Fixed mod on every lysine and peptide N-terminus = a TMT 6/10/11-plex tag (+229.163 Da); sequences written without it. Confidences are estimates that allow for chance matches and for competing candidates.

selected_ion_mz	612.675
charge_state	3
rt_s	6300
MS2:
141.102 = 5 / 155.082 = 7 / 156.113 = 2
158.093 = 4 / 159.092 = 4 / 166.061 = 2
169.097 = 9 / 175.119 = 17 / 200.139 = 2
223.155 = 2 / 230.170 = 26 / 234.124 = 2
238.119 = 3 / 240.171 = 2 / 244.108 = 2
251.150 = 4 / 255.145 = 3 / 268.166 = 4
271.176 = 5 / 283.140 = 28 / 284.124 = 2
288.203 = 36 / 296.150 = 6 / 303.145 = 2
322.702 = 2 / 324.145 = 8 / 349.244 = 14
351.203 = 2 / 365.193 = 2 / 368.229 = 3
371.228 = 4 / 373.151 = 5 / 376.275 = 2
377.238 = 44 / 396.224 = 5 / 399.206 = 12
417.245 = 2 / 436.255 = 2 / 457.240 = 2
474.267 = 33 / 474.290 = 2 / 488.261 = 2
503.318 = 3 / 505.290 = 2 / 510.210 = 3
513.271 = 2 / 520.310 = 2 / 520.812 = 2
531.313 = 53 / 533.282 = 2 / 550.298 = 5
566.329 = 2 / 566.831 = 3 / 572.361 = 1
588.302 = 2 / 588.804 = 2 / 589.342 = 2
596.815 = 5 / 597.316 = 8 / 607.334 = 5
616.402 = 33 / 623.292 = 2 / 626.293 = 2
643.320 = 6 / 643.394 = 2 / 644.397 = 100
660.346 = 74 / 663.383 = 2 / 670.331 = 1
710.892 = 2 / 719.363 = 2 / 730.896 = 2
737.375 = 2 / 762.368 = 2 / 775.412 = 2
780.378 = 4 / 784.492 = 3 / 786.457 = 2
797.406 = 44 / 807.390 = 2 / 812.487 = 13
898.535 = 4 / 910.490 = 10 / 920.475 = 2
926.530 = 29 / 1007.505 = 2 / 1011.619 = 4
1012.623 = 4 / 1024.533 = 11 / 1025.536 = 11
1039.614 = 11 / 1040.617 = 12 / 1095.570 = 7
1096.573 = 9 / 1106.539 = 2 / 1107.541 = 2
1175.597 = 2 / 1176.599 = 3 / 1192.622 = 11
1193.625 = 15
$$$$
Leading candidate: FPGLPANLHWGELR
P(correct): 99%
Close rivals: n/a
PTMs: only the fixed ones
Elemental formula: C84[13C]4H131N22[15N]O20
Theoretical neutral mass: 1835.0045 Da
Share of listed intensity explained: 89%
Bonds covered: 13 of 13
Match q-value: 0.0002
Protein: N-acetylgalactosaminyltransferase 7 (Pgant7, Q8MV48)
Residues: 459-472
Protein's organism: Drosophila melanogaster
Neutral mass: 1835.003 Da
Fragment matches: 141.102: int. PA-CO, 155.082: int. PG, 158.093: y1-NH3, 159.092: imm W, 169.097: int. PA, 175.119: y1, 223.155: int. LH-CO, 230.170: whole tag, 244.108: int. WG, 251.150: int. LH, 268.166: int. PGL, 271.176: y2-NH3, 283.140: int. PAN, 288.203: y2, 296.150: int. HW-CO, 324.145: int. HW, 349.244: a1, 365.193: int. NLH, 373.151: int. WGE, 377.238: b1, 396.224: int. LPAN, 399.206: y6++, 417.245: y3, 436.255: int. PGLPA, 457.240: y4-NH3, 474.267: y4, 474.290: b2, 503.318: a3, 510.210: int. HWGE, 531.313: b3, 533.282: int. PANLH, 550.298: int. PGLPAN, 588.302: y10-NH3++, 588.804: y10-NH3++ 13C, 596.815: y10++, 616.402: a4, 643.320: y5-NH3, 644.397: b4, 660.346: y5, 719.363: int. PANLHW, 780.378: y6-NH3, 784.492: a6, 797.406: y6, 812.487: b6, 898.535: a7, 910.490: y7, 926.530: b7, 1007.505: y8-NH3, 1011.619: a8, 1012.623: a8 13C, 1024.533: y8, 1025.536: y8 13C, 1039.614: b8, 1040.617: b8 13C, 1095.570: y9, 1096.573: y9 13C, 1175.597: y10-NH3, 1176.599: y10-NH3 13C, 1192.622: y10, 1193.625: y10 13C

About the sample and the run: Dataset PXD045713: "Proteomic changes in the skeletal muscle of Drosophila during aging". organism=Drosophila melanogaster. Recorded for this sample: run type: fraction series; strain: w1118; material: thorax (skeletal muscle), male; mixed conditions: age 1 week and 8 weeks; fraction: 14. Proteolysis: trypsin. The instrument in this experiment was Orbitrap Fusion; ions were fragmented by HCD.